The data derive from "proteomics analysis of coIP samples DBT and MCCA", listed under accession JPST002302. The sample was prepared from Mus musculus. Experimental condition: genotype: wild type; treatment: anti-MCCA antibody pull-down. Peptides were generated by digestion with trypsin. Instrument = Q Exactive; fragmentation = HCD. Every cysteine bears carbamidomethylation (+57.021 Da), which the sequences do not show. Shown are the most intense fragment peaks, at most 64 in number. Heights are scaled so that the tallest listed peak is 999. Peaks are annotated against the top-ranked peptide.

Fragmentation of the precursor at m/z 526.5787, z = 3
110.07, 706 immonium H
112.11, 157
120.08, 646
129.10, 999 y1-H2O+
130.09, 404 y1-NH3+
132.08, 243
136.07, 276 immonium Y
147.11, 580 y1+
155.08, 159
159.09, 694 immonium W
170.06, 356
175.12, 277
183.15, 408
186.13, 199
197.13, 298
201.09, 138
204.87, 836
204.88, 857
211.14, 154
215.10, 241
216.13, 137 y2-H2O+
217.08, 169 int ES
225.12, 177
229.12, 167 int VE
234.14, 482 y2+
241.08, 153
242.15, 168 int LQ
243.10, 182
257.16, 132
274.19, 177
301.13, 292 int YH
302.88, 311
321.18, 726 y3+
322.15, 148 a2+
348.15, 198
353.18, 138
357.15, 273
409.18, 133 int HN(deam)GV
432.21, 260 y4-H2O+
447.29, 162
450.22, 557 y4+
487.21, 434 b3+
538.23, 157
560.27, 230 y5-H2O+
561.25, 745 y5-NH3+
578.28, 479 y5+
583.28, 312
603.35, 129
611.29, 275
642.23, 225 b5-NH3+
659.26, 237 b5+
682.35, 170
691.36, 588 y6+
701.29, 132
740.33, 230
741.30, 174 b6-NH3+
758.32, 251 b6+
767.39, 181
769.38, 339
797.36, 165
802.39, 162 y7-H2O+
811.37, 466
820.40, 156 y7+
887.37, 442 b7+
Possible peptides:
1. WYHN(deam)GVELQESSK: 85%
Molecular formula: C70H100N18O24
Theoretical neutral mass: 1576.7158 Da
Matched intensity: 54%
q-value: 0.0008
From protein: Titin (Ttn, A2ASS6)
Organism: Mus musculus
Precursor neutral mass: 1576.714 Da
Order not fixed by the main ion series: W1-H3, N4-G5